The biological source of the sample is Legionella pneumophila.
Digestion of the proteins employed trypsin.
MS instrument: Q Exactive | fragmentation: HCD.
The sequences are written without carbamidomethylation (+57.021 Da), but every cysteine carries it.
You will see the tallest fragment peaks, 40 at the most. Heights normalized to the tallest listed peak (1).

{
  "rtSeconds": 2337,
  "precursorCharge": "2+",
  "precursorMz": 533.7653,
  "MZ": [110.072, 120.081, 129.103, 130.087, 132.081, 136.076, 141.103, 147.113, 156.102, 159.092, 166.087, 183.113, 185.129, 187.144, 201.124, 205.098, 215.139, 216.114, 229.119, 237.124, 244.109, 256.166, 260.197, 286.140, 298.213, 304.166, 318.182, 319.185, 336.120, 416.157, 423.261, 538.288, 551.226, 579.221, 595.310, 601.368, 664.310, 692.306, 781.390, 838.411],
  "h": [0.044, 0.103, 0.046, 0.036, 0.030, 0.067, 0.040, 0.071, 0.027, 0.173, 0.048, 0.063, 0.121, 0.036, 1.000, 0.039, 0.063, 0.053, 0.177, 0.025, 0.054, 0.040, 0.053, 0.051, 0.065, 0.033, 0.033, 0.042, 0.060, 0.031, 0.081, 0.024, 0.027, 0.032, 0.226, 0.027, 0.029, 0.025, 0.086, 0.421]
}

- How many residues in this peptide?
  Residue count: 9.

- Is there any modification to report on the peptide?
  No modification to report.

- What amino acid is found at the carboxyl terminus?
  Lysine, symbol K.

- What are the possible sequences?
  DLGWGDYLK
P(correct): 99%

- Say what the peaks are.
    147.11 y1
  260.20 y2
  423.26 y3
  538.29 y4
  595.31 y5
  781.39 y6
  838.41 y7
  229.12 b2
  286.14 b3
  129.10 y1-H2O
  130.09 y1-NH3
  201.12 a2
  216.11 GW-CO internal
  244.11 GW internal
  336.12 GDY internal
  416.16 GWGD internal
  136.08 Imm-Y
  159.09 Imm-W

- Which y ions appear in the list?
  y1, y2, y3, y4, y5, y6 and y7.

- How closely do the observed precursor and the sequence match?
  The calculated m/z is 533.7638, so the error is +2.8 ppm.

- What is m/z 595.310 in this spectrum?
  Peak at m/z 595.310, assigned y5: the last 5 residues (GDYLK), charge 1+.